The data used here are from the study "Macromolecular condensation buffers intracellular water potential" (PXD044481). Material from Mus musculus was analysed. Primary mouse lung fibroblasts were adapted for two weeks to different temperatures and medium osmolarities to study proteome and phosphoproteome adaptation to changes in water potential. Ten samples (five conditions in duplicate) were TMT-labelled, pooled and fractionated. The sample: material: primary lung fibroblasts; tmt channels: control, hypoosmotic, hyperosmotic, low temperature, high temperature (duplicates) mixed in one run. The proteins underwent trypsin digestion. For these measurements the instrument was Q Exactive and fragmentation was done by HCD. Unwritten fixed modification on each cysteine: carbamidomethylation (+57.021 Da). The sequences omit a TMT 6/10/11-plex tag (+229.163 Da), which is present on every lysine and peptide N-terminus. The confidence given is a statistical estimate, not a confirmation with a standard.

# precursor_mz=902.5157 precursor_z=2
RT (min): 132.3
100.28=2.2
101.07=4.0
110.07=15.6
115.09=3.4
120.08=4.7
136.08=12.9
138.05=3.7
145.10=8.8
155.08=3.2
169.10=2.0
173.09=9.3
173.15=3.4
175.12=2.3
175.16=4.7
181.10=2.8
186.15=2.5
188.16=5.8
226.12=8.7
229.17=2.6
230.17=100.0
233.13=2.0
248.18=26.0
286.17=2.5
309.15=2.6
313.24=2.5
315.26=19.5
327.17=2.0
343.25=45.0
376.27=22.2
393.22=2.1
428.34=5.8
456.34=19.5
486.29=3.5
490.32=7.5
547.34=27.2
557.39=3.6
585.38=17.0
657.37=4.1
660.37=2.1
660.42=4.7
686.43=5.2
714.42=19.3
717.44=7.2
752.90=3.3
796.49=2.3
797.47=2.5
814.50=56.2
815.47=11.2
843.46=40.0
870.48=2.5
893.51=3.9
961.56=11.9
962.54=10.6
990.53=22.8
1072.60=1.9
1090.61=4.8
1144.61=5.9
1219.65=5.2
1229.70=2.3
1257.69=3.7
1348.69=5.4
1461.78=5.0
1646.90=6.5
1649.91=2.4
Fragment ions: 376.27 -> y1, 490.32 -> y2, 547.34 -> y3, 660.42 -> y4, 717.44 -> y5, 814.50 -> y6, 961.56 -> y7, 1090.61 -> y8, 1219.65 -> y9, 1348.69 -> y10, 1461.78 -> y11, 343.25 -> b1, 456.34 -> b2, 585.38 -> b3, 714.42 -> b4, 843.46 -> b5, 990.53 -> b6, 1144.61 -> b8, 1257.69 -> b9, 797.47 -> y6-NH3, 1072.60 -> y8-H2O, 315.26 -> a1, 428.34 -> a2, 557.39 -> a3, 686.43 -> a4, 815.47 -> a5, 962.54 -> a6, 1229.70 -> a9, 893.51 -> parent-H2O²⁺, 155.08 -> PG internal, 120.08 -> imm. F, 230.17 -> intact tag
Putative peptide: LIEEEFPGIGNK
Probability correct: 0.99
Monoisotopic mass: 1803.0184 Da
Intensity explained: 76%
Cleavages seen: 11 of 11
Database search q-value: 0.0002
From protein: Collagenase 3 (Mmp13, P33435)
Position in protein: 420-431
Taxon: Mus musculus
Residues whose order the peaks leave open: none